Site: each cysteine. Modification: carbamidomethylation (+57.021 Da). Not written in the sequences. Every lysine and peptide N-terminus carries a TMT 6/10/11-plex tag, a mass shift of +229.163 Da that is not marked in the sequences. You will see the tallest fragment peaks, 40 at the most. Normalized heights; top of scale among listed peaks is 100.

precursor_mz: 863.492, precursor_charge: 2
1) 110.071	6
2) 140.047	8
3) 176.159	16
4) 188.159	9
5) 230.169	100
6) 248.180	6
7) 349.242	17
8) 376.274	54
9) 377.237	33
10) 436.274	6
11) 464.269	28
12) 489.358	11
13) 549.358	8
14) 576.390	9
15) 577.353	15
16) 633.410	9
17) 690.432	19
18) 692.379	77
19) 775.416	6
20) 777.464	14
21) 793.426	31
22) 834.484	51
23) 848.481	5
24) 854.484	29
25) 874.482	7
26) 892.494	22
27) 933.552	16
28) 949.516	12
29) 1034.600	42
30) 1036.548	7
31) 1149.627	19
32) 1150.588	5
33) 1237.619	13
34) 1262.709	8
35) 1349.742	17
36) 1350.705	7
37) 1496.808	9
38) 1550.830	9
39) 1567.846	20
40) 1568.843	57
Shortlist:
1. FSLDTVGSGGSIK - 99%
Mods: only the fixed ones | Molecular formula: C71[13C]8H130N16[15N]2O24 | Explained intensity: 83% | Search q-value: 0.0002 | Order taken from the database: none
Annotation:
ion	m/z
cleaved tag	230.169
a1+	349.242
y1+	376.274
b1+	377.237
a2+	436.274
b2+	464.269
y2+	489.358
a3+	549.358
y3+	576.390
b3+	577.353
y4+	633.410
y5+	690.432
b4+	692.379
b5-H2O+	775.416
y6+	777.464
b5+	793.426
y7+	834.484
precursor-H2O++	854.484
b6-H2O+	874.482
b6+	892.494
y8+	933.552
b7+	949.516
y9+	1034.600
b8+	1036.548
y10+	1149.627
b10+	1150.588
b11+	1237.619
y11+	1262.709
y12+	1349.742
b12+	1350.705

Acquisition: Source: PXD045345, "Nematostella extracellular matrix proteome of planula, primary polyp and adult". The sample under study is from Nematostella vectensis. The sample: material: decellularized mesoglea (extracellular matrix). Cleavage enzyme: trypsin. Measured on Q Exactive.